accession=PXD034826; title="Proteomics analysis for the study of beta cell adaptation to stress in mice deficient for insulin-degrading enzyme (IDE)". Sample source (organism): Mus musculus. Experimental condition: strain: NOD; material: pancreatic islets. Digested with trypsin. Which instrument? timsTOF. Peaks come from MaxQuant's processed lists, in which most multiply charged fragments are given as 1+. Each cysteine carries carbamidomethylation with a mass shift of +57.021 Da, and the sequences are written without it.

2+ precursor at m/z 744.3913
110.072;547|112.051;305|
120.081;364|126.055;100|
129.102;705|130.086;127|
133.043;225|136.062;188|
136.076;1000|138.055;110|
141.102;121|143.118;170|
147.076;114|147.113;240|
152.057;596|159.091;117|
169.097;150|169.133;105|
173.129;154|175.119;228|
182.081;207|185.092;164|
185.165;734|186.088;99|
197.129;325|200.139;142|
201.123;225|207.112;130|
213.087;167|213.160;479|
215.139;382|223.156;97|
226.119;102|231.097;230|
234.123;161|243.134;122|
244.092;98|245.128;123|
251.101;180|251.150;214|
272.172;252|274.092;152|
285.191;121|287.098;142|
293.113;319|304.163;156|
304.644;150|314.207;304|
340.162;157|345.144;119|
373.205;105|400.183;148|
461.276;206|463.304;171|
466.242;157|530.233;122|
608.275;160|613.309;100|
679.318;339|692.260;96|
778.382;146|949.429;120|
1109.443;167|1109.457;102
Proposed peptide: no confident match
Precursor neutral mass: 1486.768 Da